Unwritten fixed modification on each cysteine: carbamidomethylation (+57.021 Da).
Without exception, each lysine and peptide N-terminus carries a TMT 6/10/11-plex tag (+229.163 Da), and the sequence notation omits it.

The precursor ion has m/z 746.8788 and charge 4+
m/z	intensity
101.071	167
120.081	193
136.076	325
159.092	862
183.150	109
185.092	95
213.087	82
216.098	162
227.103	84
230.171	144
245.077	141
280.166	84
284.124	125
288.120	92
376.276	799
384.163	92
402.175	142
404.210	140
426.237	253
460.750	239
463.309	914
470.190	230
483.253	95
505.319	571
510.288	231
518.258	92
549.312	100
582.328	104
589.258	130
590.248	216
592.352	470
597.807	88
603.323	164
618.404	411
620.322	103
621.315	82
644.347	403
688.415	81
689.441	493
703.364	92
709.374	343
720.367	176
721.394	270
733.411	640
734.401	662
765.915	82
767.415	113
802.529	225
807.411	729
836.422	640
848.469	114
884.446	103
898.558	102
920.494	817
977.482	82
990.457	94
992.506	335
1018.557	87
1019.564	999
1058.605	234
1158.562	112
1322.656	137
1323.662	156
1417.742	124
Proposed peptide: QCPIM[+15.9949]DPAWEAPEGVPIDAIIFGGR (0.65); else NKYECEIQASRQHCESEK picked at isotope +1 (0.10); else none of these (0.25)
Measured neutral mass: 2983.486 Da
Labelled peaks for the leading candidate: 549.312 y5; 848.469 y8 +DAI; 1058.605 y10 +PI; 518.258 b2 +QC; 990.457 b6; 1158.562 b8 +PA; 101.071 Q immonium; 120.081 F immonium; 159.092 W immonium; 230.171 whole tag

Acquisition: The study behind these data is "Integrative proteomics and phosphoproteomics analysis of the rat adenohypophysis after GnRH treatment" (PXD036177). The origin of the sample is Rattus norvegicus. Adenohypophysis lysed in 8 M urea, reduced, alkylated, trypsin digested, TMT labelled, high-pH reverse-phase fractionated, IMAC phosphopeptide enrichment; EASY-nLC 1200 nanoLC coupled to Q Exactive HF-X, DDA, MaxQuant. Recorded for this sample: material: adenohypophysis; multiplexed conditions: negative control and GnRH (gonadorelin) treated. Cleaved with trypsin. Ions fragmented via HCD.